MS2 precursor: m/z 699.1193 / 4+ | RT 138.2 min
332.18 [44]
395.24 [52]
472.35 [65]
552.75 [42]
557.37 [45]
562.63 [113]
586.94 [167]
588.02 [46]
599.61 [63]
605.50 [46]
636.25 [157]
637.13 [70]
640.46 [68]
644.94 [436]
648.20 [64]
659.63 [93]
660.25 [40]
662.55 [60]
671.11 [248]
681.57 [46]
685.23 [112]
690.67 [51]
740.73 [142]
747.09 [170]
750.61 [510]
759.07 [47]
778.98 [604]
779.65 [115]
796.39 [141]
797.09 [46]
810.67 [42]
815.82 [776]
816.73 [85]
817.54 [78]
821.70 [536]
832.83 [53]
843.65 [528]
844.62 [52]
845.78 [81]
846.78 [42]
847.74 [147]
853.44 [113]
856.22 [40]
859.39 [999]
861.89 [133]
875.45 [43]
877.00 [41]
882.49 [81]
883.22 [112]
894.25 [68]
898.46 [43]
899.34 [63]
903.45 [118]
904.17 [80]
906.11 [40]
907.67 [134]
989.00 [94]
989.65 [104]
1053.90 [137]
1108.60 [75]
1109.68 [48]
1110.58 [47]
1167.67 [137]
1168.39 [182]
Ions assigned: y3 +PIR(+10) (395.24); y7^2 (472.35); y9^2 +TQ (586.94); y12^2 +IDV (750.61); y13^2 +W (843.65); y14^2 +Q (907.67); y15^2 +Y (989.00); y16^2 +E (1053.90); y17^3 +L (740.73); y18^2 +D (1167.67); y18^3 (778.98); y19^3 +Q (821.70); y20^3 +L (859.39); b3 +FAL (332.18); b9 (1108.60); b14^2 (861.89); b9 isotope (1109.68)
Match: FALQDLEYQWIDVTQHQFK(+8)PIR(+10) [0.99]
Calculated monoisotopic mass: 2792.4405 Da | Error: +2.7 ppm | Share of listed intensity explained: 48% | Bonds covered: 13 of 21 | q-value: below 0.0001 | Source protein: FMN-dependent NADPH-azoreductase (NWMN_0573, A0A0H3K7B5) | Neutral mass: 2792.448 Da | Order not shown by the fragments: F1-A2, I11-V13, H16-K19, P20-R22

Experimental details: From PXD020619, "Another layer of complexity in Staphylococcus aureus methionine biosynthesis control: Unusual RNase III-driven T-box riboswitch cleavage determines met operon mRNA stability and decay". The analysed material came from Staphylococcus aureus subsp. aureus str. Newman. Cleavage enzyme: trypsin. Fragmentation method: CID. Low-resolution MS/MS; allow 0.5 m/z on fragment masses.